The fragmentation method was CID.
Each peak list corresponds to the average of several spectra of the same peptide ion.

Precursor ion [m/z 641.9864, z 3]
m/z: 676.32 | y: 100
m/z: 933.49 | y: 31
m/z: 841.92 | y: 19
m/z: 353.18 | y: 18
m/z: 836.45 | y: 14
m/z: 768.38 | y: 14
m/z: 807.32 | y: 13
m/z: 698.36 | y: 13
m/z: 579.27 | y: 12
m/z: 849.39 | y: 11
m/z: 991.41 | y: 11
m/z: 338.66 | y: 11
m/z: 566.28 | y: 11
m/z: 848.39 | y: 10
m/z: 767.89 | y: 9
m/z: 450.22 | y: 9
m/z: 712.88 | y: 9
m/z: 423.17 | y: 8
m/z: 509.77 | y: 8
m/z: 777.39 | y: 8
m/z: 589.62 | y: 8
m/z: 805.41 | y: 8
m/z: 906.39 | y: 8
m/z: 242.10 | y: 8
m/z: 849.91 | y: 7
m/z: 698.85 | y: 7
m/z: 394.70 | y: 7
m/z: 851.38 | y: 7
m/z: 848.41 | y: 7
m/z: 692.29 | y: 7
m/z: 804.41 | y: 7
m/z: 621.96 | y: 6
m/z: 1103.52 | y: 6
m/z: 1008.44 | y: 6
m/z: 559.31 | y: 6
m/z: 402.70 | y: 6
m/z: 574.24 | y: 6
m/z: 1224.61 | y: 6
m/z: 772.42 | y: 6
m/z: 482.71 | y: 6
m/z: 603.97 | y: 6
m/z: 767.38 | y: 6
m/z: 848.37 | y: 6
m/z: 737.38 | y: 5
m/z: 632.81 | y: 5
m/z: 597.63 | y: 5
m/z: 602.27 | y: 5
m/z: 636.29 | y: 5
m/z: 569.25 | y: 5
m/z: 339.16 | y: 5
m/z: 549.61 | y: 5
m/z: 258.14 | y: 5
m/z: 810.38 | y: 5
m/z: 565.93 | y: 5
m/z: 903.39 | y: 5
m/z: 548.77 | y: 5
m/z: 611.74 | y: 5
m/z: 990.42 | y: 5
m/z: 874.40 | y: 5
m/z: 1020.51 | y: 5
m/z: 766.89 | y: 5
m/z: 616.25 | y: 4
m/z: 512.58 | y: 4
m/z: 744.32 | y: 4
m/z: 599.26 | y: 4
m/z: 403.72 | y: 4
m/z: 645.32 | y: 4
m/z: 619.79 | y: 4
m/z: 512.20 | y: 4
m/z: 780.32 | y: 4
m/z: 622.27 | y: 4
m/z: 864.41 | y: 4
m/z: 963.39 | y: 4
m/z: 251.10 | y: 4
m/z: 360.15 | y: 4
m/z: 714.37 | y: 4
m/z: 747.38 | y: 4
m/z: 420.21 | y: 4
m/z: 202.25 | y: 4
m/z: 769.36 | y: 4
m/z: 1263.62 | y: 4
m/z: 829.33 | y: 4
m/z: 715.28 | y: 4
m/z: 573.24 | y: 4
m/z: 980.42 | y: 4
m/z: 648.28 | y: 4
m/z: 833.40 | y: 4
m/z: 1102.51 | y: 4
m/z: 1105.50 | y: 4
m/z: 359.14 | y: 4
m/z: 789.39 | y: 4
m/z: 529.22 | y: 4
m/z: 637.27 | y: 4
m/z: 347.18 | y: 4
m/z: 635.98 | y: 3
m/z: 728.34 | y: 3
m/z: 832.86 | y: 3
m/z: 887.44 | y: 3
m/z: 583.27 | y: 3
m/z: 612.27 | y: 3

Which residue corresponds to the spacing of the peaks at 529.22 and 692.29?
A gap of 163.07 fits tyrosine (Y), residue mass 163.06.

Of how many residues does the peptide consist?
The peptide has 16 residues.

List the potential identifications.
DIYHYDVTIKPESTSR
Probability: 99%

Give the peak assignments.
- y4, 450.22
- y5, 579.27
- y6, 676.32
- y6++, 338.66
- y7, 804.41
- y7++, 402.70
- y9++, 509.77
- y10++, 559.31
- y12++, 698.36
- y13++, 766.89
- y14++, 848.41
- y14+++, 565.93
- b4, 529.22
- b5, 692.29
- b6, 807.32
- b7, 906.39
- b9-H2O, 1102.51
- precursor-H2O+++, 635.98
- precursor-NH3+++, 636.29
- y12++ 13C, 698.85
- y13++ 13C, 767.38
- y13++ 13C2, 767.89